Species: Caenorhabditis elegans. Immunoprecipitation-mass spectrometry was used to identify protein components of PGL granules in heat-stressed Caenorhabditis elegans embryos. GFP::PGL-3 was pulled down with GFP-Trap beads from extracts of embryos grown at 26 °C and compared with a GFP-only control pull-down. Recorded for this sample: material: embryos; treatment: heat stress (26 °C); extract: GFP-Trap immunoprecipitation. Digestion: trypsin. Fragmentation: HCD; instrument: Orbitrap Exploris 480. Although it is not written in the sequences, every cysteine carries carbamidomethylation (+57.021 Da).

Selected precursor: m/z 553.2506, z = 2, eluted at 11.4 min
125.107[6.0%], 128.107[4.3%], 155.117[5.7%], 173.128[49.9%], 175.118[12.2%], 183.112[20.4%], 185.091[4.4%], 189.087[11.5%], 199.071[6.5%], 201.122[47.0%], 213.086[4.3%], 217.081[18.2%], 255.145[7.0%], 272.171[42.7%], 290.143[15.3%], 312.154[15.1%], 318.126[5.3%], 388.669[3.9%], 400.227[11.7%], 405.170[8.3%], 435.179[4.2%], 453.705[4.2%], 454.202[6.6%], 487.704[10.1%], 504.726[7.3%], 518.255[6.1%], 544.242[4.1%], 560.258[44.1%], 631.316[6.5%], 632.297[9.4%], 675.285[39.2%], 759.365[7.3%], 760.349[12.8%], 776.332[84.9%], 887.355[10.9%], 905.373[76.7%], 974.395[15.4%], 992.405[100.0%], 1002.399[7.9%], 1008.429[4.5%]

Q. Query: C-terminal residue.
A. Arginine, symbol R.

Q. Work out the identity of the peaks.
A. [(175.118, "y1 +R"), (272.171, "y2 +P"), (400.227, "y3 +Q"), (560.258, "y4 +C"), (675.285, "y5 +D"), (776.332, "y6 +T"), (388.669, "y6^2+"), (905.373, "y7 +E"), (992.405, "y8 +S"), (201.122, "b2 +LS"), (255.145, "y2-NH3"), (887.355, "y7-H2O"), (974.395, "y8-H2O"), (487.704, "y8-H2O^2+"), (183.112, "b2-H2O"), (312.154, "b3-H2O"), (173.128, "a2"), (544.242, "precursor-H2O^2+"), (189.087, "int. SE-CO"), (199.071, "int. SE-H2O"), (217.081, "int. SE"), (318.126, "int. SET")]

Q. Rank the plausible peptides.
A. LSETDCQPR
Assignment confidence: confident, 99%
Close rivals: -

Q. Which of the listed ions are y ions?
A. y1, y2, y3, y4, y5, y6, y7 and y8.